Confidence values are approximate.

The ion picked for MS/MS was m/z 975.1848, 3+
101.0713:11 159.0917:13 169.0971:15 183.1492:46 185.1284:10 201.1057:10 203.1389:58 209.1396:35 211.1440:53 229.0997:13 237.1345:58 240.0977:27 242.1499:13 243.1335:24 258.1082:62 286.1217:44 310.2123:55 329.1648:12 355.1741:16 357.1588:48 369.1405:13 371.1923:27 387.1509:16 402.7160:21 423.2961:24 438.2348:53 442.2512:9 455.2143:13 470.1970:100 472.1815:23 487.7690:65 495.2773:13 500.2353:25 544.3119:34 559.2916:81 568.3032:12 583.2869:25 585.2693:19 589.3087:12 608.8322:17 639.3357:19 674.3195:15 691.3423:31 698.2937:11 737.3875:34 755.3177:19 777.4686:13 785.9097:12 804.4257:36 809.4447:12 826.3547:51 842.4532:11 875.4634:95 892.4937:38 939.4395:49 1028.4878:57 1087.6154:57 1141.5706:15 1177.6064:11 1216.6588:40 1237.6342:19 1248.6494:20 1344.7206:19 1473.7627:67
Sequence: HVPEEVLAVLEQEPIVLPAWDPMGALA (firm)
Modifications: none
Elemental formula: C135H211N31O39S
Explained intensity: 77%
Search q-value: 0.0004
Precursor neutral mass: 2922.533 Da
Termini: one end was not made by the enzyme
Residues the ladder does not order: H1-V2, P3-V6, P18-W20, P22-A25, L26-A27
Assignments: 101.0713 [immonium Q], 159.0917 [immonium W], 169.0971 [PA internal], 183.1492 [PI-CO internal], 185.1284 [y2-H2O], 201.1057 [PM-CO internal], 203.1389 [y2], 209.1396 [a2], 211.1440 [PI internal], 229.0997 [PM internal], 237.1345 [b2], 240.0977 [EQ-H2O internal], 242.1499 [GAL internal], 243.1335 [LE internal], 258.1082 [EQ internal], 286.1217 [PMG internal], 310.2123 [PIV internal], 355.1741 [PAW internal], 357.1588 [PMGA internal], 369.1405 [EQE-H2O internal], 371.1923 [LEQ internal], 387.1509 [EQE internal], 402.7160 [b7(2+)], 423.2961 [PIVL internal], 438.2348 [b8(2+)], 455.2143 [VPEE internal], 487.7690 [b9(2+)], 500.2353 [LEQE internal], 544.3119 [b10(2+)], 559.2916 [y6], 608.8322 [b11(2+)], 639.3357 [PEEVLA internal], 674.3195 [y7], 691.3423 [b6], 698.2937 [PAWDPM internal], 737.3875 [b13(2+)], 785.9097 [b14(2+)], 804.4257 [b7], 842.4532 [b15(2+)], 875.4634 [b8], 1028.4878 [y10], 1087.6154 [b10], 1141.5706 [y11], 1216.6588 [b11], 1344.7206 [b12], 1473.7627 [b13]

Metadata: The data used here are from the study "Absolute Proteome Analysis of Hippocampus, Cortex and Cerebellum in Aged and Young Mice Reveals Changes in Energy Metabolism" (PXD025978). The sample was taken from Mus musculus. The sample: strain: C57BL/10J; extract: SDS lysate, MED FASP LysC and trypsin digest. The digest was prepared with trypsin. Fragmentation was carried out by HCD, with Q Exactive HF as the instrument.